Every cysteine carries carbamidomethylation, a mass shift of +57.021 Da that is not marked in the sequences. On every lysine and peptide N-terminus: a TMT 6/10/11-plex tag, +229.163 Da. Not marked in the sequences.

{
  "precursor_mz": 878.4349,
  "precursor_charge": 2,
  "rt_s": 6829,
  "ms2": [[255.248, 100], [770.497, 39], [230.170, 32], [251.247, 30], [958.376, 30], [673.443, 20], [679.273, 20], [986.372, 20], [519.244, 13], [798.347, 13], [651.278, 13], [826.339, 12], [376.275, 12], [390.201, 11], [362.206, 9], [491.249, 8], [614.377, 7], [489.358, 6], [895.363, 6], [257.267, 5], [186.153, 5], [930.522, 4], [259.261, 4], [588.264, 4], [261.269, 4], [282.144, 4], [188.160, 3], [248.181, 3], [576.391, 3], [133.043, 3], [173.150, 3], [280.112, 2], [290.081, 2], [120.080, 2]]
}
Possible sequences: {"CECFCPPSLK": "99%"}
Modifications: only the fixed ones; Precursor error: -0.4 ppm; Backbone bonds with an ion: 9 of 9; Measured neutral mass: 1754.855 Da; Cleavage: one end was not made by the enzyme
Peak annotations: F immonium at 120.080, C(cam) immonium at 133.043, intact tag at 230.170, internal PPS at 282.144, internal EC at 290.081, a1 at 362.206, y1 at 376.275, b1 at 390.201, y2 at 489.358, a2 at 491.249, b2 at 519.244, y3 at 576.391, a3 at 651.278, y4 at 673.443, b3 at 679.273, y5 at 770.497, a4 at 798.347, b4 at 826.339, y6 at 930.522, a5 at 958.376, b5 at 986.372

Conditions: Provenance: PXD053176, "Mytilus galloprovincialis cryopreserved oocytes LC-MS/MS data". Taxon: Mytilus galloprovincialis. Experimental condition: material: oocytes; multiplexed conditions: seawater control, DMSO 1.5 M, ethylene glycol 1.5 M, each cryoprotectant with flash freezing or monitored slow freezing; fraction: 5. The protease used was trypsin. The mass spectrometer used for acquisition was LTQ Orbitrap Elite.